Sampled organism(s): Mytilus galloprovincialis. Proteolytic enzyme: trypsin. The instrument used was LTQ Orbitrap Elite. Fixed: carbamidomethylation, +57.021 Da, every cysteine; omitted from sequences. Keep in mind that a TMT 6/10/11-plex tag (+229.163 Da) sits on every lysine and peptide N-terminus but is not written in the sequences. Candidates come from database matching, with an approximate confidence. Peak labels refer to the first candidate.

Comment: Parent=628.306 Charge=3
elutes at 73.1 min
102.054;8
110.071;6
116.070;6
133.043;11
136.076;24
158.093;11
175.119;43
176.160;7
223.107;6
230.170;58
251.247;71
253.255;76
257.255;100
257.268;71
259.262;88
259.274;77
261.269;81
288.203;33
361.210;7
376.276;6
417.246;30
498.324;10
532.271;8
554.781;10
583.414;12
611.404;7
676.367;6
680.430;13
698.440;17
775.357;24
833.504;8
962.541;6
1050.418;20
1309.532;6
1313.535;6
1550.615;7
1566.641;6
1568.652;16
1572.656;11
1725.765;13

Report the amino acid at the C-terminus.
The residue is arginine (R).

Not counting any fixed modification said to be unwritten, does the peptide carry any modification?
No, none to report.

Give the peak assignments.
175.119 (y1 +R), 288.203 (y2 +L), 417.246 (y3 +E), 532.271 (y4 +D), 775.357 (y6 +NE), 1050.418 (y8 +CD), 361.210 (b1 +M), 833.504 (b3 +KD), 554.781 (b5++ +CD), 158.093 (y1-NH3), 102.054 (imm E), 133.043 (imm C(cam)), 230.170 (whole tag)

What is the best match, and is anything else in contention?
  MKDCDNEDELR (0.99)

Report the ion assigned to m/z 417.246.
Identity of m/z 417.246: y3 - the last 3 residues (ELR), charge 1+.